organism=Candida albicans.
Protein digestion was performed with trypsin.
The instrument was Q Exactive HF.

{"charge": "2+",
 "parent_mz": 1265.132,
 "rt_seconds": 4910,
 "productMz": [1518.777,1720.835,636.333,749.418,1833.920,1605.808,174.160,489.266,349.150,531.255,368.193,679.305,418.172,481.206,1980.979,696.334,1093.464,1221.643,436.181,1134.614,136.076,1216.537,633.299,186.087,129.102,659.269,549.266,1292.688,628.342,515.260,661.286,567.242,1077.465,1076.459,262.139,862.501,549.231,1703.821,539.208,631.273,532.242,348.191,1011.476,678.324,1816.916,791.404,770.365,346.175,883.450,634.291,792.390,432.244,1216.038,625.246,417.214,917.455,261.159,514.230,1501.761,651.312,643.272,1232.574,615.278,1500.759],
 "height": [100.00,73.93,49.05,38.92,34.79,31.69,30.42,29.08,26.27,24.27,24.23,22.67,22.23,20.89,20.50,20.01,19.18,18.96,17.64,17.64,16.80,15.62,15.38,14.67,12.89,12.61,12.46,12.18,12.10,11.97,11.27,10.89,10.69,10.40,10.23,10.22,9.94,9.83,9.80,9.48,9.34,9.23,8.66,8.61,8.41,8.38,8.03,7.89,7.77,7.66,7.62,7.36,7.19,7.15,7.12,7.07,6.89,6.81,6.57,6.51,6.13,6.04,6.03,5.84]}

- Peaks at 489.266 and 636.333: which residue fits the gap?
  A difference of 147.067 is observed; it matches phenylalanine (F), residue mass 147.068.

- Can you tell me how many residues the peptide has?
  24 residues long.

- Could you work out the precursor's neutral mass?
  The m/z less the proton mass (1.00728), all multiplied by 2, is 2528.249 Da.

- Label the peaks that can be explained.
  129.102: y1-H2O+, 136.076: immonium Y, 186.087: b2+, 261.159: internal LF, 262.139: y2+, 348.191: internal SLF, 349.150: b3+, 418.172: b4-H2O+, 432.244: y4+, 436.181: b4+, 489.266: y5+, 531.255: b5-H2O+, 532.242: b5-NH3+, 549.266: b5+, 636.333: y6+, 678.324: b6-H2O+, 679.305: b6-NH3+, 696.334: b6+, 749.418: y7+, 791.404: b7-H2O+, 792.390: b7-NH3+, 862.501: y8+, 917.455: y18++, 1011.476: b9+, 1134.614: y11+, 1221.643: y12+, 1292.688: y13+, 1500.759: y15-H2O+, 1501.761: y15-NH3+, 1518.777: y15+, 1605.808: y16+, 1703.821: y17-NH3+, 1720.835: y17+, 1833.920: y18+, 1980.979: y19+

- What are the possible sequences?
  1. NAYSLFLN(deam)SPEASSGQIIFGGIDK - 0.99

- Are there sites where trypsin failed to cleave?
  Zero missed sites.

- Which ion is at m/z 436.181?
  The m/z 436.181 peak is b4+, meaning the first 4 residues (NAYS), charge 1+.